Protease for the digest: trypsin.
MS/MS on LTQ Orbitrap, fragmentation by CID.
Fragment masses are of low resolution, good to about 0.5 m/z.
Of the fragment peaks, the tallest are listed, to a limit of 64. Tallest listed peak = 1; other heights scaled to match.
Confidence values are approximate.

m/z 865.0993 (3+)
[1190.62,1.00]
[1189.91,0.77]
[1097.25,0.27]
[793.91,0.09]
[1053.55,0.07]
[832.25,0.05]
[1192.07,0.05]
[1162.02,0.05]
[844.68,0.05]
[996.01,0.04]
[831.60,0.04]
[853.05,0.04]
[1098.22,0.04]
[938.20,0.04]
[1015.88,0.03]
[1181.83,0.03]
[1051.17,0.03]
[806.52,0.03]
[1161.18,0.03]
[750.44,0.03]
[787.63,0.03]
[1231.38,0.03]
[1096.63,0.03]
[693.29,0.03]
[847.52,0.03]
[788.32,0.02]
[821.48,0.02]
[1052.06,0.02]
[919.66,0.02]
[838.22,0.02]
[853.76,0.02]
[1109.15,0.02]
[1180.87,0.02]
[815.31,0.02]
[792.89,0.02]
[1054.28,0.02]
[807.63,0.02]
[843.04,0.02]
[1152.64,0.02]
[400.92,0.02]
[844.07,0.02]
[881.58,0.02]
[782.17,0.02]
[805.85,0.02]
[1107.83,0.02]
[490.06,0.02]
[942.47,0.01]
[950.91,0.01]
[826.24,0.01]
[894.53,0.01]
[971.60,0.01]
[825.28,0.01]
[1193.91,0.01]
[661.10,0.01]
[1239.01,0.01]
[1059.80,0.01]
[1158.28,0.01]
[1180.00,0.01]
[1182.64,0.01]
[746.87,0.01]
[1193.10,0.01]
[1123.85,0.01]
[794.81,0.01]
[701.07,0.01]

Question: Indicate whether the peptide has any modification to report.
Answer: No modification to report.

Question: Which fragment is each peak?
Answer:
1189.91	y21++
1097.25	y19++
793.91	y21+++
1053.55	y18++
832.25	b8
996.01	y17++
806.52	y7
693.29	y6
919.66	y8
815.31	b8-NH3
807.63	y7 isotope

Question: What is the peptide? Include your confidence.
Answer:
#1 TIGESDDNVSEEELRLIMSQSLK (confidence 99%)